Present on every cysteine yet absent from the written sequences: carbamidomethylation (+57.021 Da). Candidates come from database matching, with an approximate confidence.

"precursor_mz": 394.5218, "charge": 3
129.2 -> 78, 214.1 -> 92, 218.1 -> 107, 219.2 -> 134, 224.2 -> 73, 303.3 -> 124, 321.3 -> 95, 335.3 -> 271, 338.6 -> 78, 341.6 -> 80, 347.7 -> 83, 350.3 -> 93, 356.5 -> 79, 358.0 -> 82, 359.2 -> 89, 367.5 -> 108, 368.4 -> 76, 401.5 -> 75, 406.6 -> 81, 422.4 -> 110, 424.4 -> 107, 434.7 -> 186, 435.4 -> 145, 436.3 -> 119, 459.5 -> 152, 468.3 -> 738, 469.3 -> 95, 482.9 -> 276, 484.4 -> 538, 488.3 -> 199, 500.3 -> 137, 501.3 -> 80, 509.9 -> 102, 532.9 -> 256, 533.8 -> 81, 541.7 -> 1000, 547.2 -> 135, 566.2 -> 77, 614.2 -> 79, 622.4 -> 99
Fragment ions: a2 = 219.2, y3 = 335.3, y4 = 422.4, b7^2+ = 424.4, y8^2+ = 468.3, y9^2+ = 541.7
Match: VFM[Oxidation]HDNSPGR[Label:13C(6)]
How sure: 90%
Modified residues: oxidation on M3 and a heavy SILAC label on R10 | Monoisotopic mass: 1180.5391 Da | Precursor mass error: +3.8 ppm | Species: Homo sapiens | Measured neutral mass: 1180.544 Da

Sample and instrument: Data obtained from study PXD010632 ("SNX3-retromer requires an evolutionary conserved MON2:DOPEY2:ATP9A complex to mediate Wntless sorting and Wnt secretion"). In terms of species, the sample is from Homo sapiens. Conditions of this sample: strain: RPE-1; material: cell lysate; extract: GFP nanotrap immunoprecipitation; silac channels: GFP (light), GFP-SNX3 (medium), GFP-SNX12 (heavy). The digest was prepared with trypsin. Tandem mass spectra were obtained on LTQ Orbitrap Velos by means of CID fragmentation. Expect fragment mass errors of up to 0.5 m/z.